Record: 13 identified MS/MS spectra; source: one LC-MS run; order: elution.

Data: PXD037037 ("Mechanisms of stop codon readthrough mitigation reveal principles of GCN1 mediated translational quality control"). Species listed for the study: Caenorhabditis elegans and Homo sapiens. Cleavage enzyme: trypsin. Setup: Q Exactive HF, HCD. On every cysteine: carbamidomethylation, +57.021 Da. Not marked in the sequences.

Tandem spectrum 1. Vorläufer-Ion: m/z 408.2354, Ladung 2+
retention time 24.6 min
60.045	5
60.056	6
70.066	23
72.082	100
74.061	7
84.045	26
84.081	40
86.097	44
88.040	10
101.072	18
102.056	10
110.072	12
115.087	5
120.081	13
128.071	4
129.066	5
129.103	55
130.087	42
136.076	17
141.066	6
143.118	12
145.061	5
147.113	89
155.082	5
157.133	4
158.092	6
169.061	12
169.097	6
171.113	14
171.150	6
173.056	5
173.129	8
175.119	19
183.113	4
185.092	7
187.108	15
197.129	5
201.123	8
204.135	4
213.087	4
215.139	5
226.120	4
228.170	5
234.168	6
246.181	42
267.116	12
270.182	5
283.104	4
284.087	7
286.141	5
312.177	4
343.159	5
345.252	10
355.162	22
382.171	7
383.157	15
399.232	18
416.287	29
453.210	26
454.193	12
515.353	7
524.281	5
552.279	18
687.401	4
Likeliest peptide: QGDVAVVK
Confidence: very high, 99%
Mods: none
Molecular formula: C35H62N10O12
Error: +1.7 ppm
Source protein: Trifunctional enzyme subunit alpha, mitochondrial (ech-1.2, Q9GYT0)
Peak assignments: Imm-V (72.08), Imm-Q-NH3 (84.05), Imm-K-NH3 (84.08), Imm-D (88.04), a(1) (101.07), y(1)-H2O (129.10), y(1)-NH3 (130.09), int VA-CO (143.12), int GD-CO (145.06), y(1) (147.11), a(2) (158.09), b(2)-NH3 (169.06), int VA (171.11), int GD (173.06), y(2)-H2O (228.17), y(2) (246.18), int VAV (270.18), b(3)-H2O (283.10), b(3)-NH3 (284.09), int DVA (286.14), int GDVA (343.16), y(3) (345.25), b(4)-H2O (382.17), b(4)-NH3 (383.16), precursor-H2O(2+) (399.23), y(4) (416.29), b(5)-H2O (453.21), b(5)-NH3 (454.19), y(5) (515.35), b(6)-H2O (552.28), y(7) (687.40)

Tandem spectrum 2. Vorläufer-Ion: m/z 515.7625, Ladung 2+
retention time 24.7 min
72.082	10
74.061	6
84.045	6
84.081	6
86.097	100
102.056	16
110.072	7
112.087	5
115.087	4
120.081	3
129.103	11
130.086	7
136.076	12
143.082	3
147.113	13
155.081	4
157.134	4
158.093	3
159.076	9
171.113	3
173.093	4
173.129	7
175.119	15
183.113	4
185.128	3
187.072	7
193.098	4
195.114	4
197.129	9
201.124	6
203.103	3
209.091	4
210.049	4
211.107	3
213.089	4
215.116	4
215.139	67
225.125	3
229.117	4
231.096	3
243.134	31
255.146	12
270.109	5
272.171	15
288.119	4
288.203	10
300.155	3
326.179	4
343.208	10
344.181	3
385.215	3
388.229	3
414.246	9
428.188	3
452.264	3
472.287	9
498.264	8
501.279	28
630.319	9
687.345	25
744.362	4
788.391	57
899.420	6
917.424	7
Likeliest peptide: LETGESAAPR
Confidence: very high, 99%
Mods: none
Molecular formula: C42H71N13O17
Error: +1.3 ppm
Source protein: Large ribosomal subunit protein uL29m (mrpl-47, Q2L6V2)
Peak assignments: Imm-T (74.06), Imm-E-H2O (84.05), Imm-L/I (86.10), Imm-E (102.06), Imm-R-NH3 (112.09), int AA-CO (115.09), int AA (143.08), y(1)-NH3 (158.09), int TG (159.08), y(1) (175.12), int GE (187.07), int ET-CO (203.10), int ET-H2O (213.09), a(2) (215.14), b(2)-H2O (225.13), int ET (231.10), b(2) (243.13), y(2)-NH3 (255.15), int ETG-H2O (270.11), y(2) (272.17), int ETG (288.12), y(3)-NH3 (326.18), y(3) (343.21), b(3) (344.18), y(4) (414.25), y(5) (501.28), y(6) (630.32), y(7) (687.35), y(8) (788.39), y(9)-H2O (899.42), y(9) (917.42)

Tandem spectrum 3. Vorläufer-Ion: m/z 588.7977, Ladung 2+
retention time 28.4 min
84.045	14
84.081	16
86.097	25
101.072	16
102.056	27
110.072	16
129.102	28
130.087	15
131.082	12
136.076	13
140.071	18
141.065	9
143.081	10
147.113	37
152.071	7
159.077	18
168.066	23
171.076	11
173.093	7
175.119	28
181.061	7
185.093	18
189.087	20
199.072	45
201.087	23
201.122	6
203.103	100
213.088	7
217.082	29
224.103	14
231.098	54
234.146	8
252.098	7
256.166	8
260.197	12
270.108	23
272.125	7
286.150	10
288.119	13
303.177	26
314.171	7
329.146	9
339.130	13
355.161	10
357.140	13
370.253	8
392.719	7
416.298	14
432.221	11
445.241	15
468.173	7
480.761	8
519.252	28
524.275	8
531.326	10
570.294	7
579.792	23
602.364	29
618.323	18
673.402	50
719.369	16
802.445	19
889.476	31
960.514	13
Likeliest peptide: ESASEAADRLK
Confidence: very high, 99%
Mods: none
Molecular formula: C47H81N15O20
Error: +2.2 ppm
Source protein: Plant Late Embryo Abundant (LEA) related (lea-1, H2FLL1)
Peak assignments: Imm-E-H2O (84.05), Imm-K-NH3 (84.08), Imm-L/I (86.10), a(1) (102.06), y(1)-H2O (129.10), y(1)-NH3 (130.09), int SA-CO (131.08), int SA-H2O (141.07), int AA (143.08), y(1) (147.11), int SA (159.08), int EA-CO (173.09), a(2) (189.09), b(2)-H2O (199.07), int EA (201.09), b(2) (217.08), y(2) (260.20), b(3)-H2O (270.11), int EAA (272.13), b(3) (288.12), b(4)-H2O (357.14), y(7)-H2O(2+) (392.72), y(3) (416.30), y(8)(2+) (445.24), y(9)(2+) (480.76), y(10)(2+) (524.28), y(4) (531.33), precursor-H2O(2+) (579.79), y(5) (602.36), y(6) (673.40), y(7) (802.45), y(8) (889.48), y(9) (960.51)

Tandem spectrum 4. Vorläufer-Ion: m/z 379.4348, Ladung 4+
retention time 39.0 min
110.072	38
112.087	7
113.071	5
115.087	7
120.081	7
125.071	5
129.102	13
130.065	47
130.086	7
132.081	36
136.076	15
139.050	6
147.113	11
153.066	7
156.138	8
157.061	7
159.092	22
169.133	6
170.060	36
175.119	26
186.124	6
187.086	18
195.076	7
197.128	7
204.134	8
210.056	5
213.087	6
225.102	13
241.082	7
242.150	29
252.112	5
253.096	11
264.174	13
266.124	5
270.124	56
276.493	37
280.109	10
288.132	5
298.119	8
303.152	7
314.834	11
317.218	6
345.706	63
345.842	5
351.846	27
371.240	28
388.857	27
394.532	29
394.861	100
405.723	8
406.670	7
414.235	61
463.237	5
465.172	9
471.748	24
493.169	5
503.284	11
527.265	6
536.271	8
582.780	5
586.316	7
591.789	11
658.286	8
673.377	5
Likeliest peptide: EWQEDHYRPVR
Confidence: very high, 99%
Mods: none
Molecular formula: C67H95N21O20
Error: +2.5 ppm
Source protein: Cytochrome b-c1 complex subunit 1, mitochondrial (ucr-1, P98080)
Peak assignments: Imm-H (110.07), Imm-R-NH3 (112.09), Imm-Y (136.08), Imm-W (159.09), y(1) (175.12), y(3)(2+) (186.12), y(4)(2+) (264.17), y(6)(3+) (276.49), a(2) (288.13), b(2)-H2O (298.12), y(7)(3+) (314.83), y(5)(2+) (345.71), y(3) (371.24), y(6)-NH3(2+) (405.72), y(6)(2+) (414.24), y(7)-NH3(2+) (463.24), y(7)(2+) (471.75), y(8)-H2O(2+) (527.27), y(8)(2+) (536.27), y(9)-NH3(2+) (591.79), y(5)-NH3 (673.38)

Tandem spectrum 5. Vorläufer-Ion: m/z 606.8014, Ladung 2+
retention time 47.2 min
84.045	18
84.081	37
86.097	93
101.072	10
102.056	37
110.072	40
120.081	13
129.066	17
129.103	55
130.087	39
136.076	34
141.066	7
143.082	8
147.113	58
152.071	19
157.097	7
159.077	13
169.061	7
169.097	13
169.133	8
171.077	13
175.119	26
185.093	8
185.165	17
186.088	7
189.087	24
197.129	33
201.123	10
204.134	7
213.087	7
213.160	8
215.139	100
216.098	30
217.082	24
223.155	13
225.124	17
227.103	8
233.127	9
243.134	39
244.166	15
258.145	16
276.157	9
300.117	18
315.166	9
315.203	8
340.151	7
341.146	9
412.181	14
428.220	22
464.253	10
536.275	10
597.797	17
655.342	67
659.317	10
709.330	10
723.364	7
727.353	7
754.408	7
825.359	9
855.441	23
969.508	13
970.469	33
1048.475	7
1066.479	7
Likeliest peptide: ELDYRPYEK
Confidence: very high, 99%
Mods: none
Molecular formula: C55H81N13O18
Error: +4.9 ppm
Source protein: Coronin-7 (pod-1, K8ESK9)
Peak assignments: Imm-E-H2O (84.05), Imm-K-NH3 (84.08), Imm-L/I (86.10), a(1) (102.06), y(1)-H2O (129.10), y(1)-NH3 (130.09), Imm-Y (136.08), y(1) (147.11), a(2) (215.14), b(2)-H2O (225.12), b(2) (243.13), y(2)-H2O (258.15), y(2) (276.16), b(3)-H2O (340.15), y(6)(2+) (428.22), y(4) (536.28), precursor-H2O(2+) (597.80), b(5)-H2O (659.32), y(6) (855.44), y(7) (970.47), b(8)-H2O (1048.48), b(8) (1066.48)
Likely also present: IETNVPAGDAPK (2+), giving y(2) (244.17), y(3) (315.20), y(7) (655.34), y(8) (754.41), y(10) (969.51)

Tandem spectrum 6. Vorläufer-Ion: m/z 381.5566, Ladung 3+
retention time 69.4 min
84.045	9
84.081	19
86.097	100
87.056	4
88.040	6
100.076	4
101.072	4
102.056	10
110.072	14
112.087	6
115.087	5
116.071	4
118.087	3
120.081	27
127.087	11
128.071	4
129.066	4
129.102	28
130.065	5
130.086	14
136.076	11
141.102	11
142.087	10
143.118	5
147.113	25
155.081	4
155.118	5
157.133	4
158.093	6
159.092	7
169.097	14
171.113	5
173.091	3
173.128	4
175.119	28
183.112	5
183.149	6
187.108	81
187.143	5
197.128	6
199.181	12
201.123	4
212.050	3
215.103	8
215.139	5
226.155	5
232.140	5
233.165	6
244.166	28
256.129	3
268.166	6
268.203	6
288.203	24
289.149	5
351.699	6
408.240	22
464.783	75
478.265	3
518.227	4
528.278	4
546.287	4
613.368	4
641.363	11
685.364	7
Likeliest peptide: DVLIREEIR
Confidence: very high, 99%
Mods: none
Molecular formula: C49H87N15O16
Error: +2.1 ppm
Source protein: alpha-1,2-Mannosidase (mans-1, P90787)
Peak assignments: Imm-E-H2O (84.05), Imm-L/I (86.10), a(1) (88.04), Imm-E (102.06), Imm-R-NH3 (112.09), y(1)-NH3 (158.09), y(1) (175.12), a(2) (187.11), b(2) (215.10), y(2) (288.20), y(5)(2+) (351.70), y(6)(2+) (408.24), y(7)(2+) (464.78), y(4)-H2O (528.28), y(4) (546.29), y(5)-NH3 (685.36)

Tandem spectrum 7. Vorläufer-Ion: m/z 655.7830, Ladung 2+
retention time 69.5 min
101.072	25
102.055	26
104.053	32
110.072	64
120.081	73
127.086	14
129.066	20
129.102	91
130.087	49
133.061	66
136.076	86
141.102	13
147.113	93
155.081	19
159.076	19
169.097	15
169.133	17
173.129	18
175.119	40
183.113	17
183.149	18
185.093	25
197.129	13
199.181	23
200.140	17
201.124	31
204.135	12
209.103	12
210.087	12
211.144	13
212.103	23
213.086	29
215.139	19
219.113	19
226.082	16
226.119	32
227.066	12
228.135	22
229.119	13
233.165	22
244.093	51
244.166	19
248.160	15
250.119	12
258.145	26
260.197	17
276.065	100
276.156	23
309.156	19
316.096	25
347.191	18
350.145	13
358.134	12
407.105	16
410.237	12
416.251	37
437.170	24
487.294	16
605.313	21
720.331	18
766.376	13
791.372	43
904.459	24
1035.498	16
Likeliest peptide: DCMIADCGQLK
Confidence: very high, 99%
Mods: only the fixed ones
Molecular formula: C51H87N15O19S3
Error: +3.8 ppm
Source protein: Peptidyl-prolyl cis-trans isomerase 3 (cyn-3, P52011)
Peak assignments: Imm-Q (101.07), Imm-M (104.05), y(1)-H2O (129.10), y(1)-NH3 (130.09), y(1) (147.11), y(2) (260.20), b(2) (276.07), b(3) (407.11), y(5) (605.31), y(6) (720.33), y(7) (791.37), y(8) (904.46), y(9) (1035.50)

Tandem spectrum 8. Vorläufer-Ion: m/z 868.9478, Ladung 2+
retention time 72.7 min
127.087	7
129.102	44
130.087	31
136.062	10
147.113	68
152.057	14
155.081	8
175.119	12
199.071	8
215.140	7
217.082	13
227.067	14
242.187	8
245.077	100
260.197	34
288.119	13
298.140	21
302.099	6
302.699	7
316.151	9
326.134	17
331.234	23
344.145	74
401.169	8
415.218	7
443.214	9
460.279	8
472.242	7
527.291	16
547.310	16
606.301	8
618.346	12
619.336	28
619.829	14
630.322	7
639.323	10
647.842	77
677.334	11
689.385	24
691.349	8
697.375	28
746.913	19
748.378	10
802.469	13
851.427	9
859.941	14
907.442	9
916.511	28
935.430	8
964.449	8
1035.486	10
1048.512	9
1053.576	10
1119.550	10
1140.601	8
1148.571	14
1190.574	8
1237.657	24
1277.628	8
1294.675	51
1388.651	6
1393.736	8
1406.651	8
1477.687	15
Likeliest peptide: EDVVGPSHNIAASEALK
Confidence: very high, 99%
Mods: none
Molecular formula: C74H121N21O27
Error: +4.0 ppm
Source protein: Tripeptidyl-peptidase 2 (tpp-2, Q09541)
Peak assignments: int GP-CO (127.09), y(1)-H2O (129.10), y(1)-NH3 (130.09), y(1) (147.11), int GP (155.08), a(2) (217.08), b(2)-H2O (227.07), y(2)-H2O (242.19), b(2) (245.08), y(2) (260.20), int ASE (288.12), a(3) (316.15), b(3)-H2O (326.13), y(3) (331.23), b(3) (344.15), a(4) (415.22), b(4) (443.21), y(4) (460.28), y(10)(2+) (527.29), y(5) (547.31), y(6) (618.35), y(12)(2+) (619.34), y(13)-NH3(2+) (639.32), y(13)(2+) (647.84), y(7) (689.39), y(14)(2+) (697.38), y(15)(2+) (746.91), y(8) (802.47), precursor-H2O(2+) (859.94), y(9) (916.51), b(9) (935.43), b(10) (1048.51), y(10) (1053.58), b(11) (1119.55), y(11) (1140.60), b(12) (1190.57), y(12) (1237.66), b(13) (1277.63), y(13) (1294.68), b(14)-H2O (1388.65), y(14) (1393.74), b(14) (1406.65), b(15) (1477.69)

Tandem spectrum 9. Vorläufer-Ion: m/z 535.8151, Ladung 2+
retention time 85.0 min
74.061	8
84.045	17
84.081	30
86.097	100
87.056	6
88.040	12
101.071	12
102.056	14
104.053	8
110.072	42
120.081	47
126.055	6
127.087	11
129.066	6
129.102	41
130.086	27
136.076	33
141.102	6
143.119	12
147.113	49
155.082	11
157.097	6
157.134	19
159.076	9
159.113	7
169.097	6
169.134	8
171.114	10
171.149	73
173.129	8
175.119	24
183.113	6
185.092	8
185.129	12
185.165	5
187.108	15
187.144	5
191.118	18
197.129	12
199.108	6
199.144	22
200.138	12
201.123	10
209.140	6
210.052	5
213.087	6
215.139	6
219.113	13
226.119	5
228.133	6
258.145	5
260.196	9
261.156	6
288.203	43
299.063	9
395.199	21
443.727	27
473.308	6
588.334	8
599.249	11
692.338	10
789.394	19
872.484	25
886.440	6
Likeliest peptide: VVGNIDNVLK
Confidence: very high, 99%
Mods: none
Molecular formula: C47H83N13O15
Error: +2.3 ppm
Source protein: Defective in germ line development protein 3 (gld-3, Q95ZK7)
Peak assignments: Imm-K-NH3 (84.08), Imm-L/I (86.10), Imm-N (87.06), Imm-D (88.04), y(1)-H2O (129.10), y(1)-NH3 (130.09), y(1) (147.11), a(2) (171.15), b(2) (199.14), y(2) (260.20), y(4) (473.31), y(5) (588.33), y(8) (872.48)

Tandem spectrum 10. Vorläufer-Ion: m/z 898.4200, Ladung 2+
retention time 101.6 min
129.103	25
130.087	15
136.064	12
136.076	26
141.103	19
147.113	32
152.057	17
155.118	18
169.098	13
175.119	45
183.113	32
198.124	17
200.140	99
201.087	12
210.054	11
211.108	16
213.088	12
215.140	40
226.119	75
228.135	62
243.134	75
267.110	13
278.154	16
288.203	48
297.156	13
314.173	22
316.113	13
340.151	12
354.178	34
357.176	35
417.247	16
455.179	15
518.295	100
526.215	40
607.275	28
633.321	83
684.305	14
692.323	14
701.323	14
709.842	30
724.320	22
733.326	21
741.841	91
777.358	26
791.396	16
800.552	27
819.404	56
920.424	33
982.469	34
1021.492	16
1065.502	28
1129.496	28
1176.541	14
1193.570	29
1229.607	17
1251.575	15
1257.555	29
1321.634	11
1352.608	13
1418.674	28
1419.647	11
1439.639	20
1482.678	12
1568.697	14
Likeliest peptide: NLESTTETEAIAEEMK
Confidence: very high, 99%
Mods: none
Molecular formula: C73H122N18O32S
Error: +3.4 ppm
Source protein: Ral GTPase-activating protein subunit alpha/beta N-terminal domain-containing protein (hgap-2, A0A1I6CM66)
Peak assignments: y(1)-H2O (129.10), y(1)-NH3 (130.09), y(1) (147.11), a(2) (200.14), b(2)-NH3 (211.11), b(2) (228.14), y(2) (278.15), int EAI (314.17), b(3)-NH3 (340.15), b(3) (357.18), y(5) (607.28), y(7) (791.40), y(9) (1021.49), y(11) (1251.58), y(12) (1352.61), y(13) (1439.64), y(14) (1568.70)

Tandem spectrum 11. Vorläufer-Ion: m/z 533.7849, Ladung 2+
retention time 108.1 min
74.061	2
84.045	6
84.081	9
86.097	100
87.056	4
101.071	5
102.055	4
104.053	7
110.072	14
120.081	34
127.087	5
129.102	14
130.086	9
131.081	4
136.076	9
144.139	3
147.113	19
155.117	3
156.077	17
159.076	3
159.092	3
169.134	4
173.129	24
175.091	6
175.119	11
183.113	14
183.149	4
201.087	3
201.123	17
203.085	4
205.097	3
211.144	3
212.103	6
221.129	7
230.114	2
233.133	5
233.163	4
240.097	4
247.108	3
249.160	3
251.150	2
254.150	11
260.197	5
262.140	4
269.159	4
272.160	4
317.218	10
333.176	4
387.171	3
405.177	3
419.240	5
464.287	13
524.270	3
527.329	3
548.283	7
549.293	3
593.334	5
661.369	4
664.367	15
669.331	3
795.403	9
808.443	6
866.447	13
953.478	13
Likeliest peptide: LSAMAEFGLK
Confidence: very high, 99%
Mods: none
Molecular formula: C48H79N11O14S
Error: +2.2 ppm
Source protein: Proton-coupled zinc antiporter SLC30A9, mitochondrial (slc-30a9, Q3V5J4)
Peak assignments: Imm-E-H2O (84.05), Imm-K-NH3 (84.08), Imm-L/I (86.10), Imm-E (102.06), Imm-M (104.05), Imm-F (120.08), y(1)-H2O (129.10), y(1)-NH3 (130.09), int SA-CO (131.08), y(1) (147.11), int SA (159.08), a(2) (173.13), int AM-CO (175.09), b(2)-H2O (183.11), int AE (201.09), b(2) (201.12), int AM (203.09), int FG (205.10), b(3)-H2O (254.15), y(2) (260.20), b(3) (272.16), y(3) (317.22), int AEFG (405.18), y(4) (464.29), y(5) (593.33), y(6) (664.37), y(7) (795.40), y(8) (866.45), y(9) (953.48)

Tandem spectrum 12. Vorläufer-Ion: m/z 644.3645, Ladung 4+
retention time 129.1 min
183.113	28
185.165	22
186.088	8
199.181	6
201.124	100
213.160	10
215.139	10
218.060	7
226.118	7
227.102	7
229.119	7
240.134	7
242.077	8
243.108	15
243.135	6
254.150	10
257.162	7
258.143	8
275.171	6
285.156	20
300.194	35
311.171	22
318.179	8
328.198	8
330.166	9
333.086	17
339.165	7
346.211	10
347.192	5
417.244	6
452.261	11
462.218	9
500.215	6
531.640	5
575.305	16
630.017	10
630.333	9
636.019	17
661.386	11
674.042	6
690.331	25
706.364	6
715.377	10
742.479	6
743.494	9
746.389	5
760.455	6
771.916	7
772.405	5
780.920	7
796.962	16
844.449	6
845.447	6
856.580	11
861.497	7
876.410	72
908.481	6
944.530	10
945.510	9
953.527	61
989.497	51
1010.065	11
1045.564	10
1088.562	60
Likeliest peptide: VTANGLLPTDLRVPEHTVTTLAQK
Confidence: high, 90%
Mods: none
Molecular formula: C113H192N32O36
Error: +4.3 ppm
Source protein: Protein phosphatase ppm-1.A (ppm-1.A, Q19775)
Peak assignments: b(2)-H2O (183.11), b(2) (201.12), int ANG (243.11), b(3)-H2O (254.15), y(2)-H2O (257.16), y(2)-NH3 (258.14), y(2) (275.17), int NGL (285.16), y(3)-H2O (328.20), int TDL (330.17), y(3) (346.21), y(14)(3+) (531.64), y(17)(3+) (636.02), y(6) (661.39), y(7) (760.46), y(14)(2+) (796.96), y(8) (861.50), y(17)-H2O(2+) (944.53), y(17)(2+) (953.53), y(18)(2+) (1010.07)

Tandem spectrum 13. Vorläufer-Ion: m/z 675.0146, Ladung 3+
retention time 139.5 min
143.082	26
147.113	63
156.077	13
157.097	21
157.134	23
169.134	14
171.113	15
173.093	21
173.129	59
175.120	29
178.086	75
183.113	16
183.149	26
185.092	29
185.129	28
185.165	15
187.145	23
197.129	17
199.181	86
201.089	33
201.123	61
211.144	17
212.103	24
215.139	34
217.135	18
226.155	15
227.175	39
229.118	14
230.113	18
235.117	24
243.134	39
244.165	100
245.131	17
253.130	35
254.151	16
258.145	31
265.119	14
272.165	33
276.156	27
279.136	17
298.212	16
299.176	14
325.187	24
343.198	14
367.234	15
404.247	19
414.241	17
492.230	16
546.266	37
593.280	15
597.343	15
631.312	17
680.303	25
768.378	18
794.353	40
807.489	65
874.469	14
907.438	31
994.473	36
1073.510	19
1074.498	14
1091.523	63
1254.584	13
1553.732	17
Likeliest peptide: AASLALLEYPSLNSTTDEK
Confidence: very high, 99%
Mods: none
Molecular formula: C88H143N21O33
Error: +3.1 ppm
Source protein: Lipoamide acyltransferase component of branched-chain alpha-keto acid dehydrogenase complex, mitochondrial (dbt-1, Q23571)
Peak assignments: b(2) (143.08), y(1) (147.11), b(3)-H2O (212.10), b(3) (230.11), y(2)-H2O (258.15), y(2) (276.16), int LAL (298.21), b(4)-H2O (325.19), b(4) (343.20), b(5) (414.24), y(4) (492.23), y(10)(2+) (546.27), y(5) (593.28), y(6) (680.30), y(7) (794.35), y(8) (907.44), y(9) (994.47), y(10)-H2O (1073.51), y(10)-NH3 (1074.50), y(10) (1091.52), y(11) (1254.58)